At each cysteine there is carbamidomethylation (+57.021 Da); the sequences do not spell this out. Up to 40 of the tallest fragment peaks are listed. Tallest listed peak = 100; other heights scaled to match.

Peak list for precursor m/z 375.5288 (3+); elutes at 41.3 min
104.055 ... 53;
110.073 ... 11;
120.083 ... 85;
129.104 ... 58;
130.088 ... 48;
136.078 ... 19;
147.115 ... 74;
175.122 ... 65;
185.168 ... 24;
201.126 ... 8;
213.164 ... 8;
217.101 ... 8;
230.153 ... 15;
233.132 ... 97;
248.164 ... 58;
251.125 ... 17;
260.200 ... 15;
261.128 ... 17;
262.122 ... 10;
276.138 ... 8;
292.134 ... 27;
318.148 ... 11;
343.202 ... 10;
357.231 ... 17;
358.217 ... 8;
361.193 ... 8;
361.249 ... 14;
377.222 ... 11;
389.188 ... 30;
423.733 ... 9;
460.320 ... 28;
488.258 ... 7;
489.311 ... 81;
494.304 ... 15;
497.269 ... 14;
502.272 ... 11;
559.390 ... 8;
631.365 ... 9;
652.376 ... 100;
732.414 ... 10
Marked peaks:
104.06,imm M
110.07,imm H
120.08,imm F
129.10,y(1)-18
130.09,y(1)-17
147.12,y(1)
251.13,a(2)
260.20,y(2)
423.73,y(7)(2+)
488.26,y(8)-18(2+)
494.30,y(4)
497.27,y(8)(2+)
631.37,y(5)
732.41,y(6)
Peptide: MFNTHSFIK
Confidence: 99%
Calculated mass: 1123.5485 Da
Backbone bonds with an ion: 7 of 8
Measured neutral mass: 1123.565 Da
Residues the ladder does not order: S6-F7

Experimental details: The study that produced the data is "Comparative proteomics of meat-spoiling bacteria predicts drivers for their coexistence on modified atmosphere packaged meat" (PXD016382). Conditions of this sample: material: bacterial cells; medium: meat simulation medium; time: exponential growth phase. Protein cleavage by trypsin. The spectra come from Q Exactive HF-X, and fragmentation was by HCD.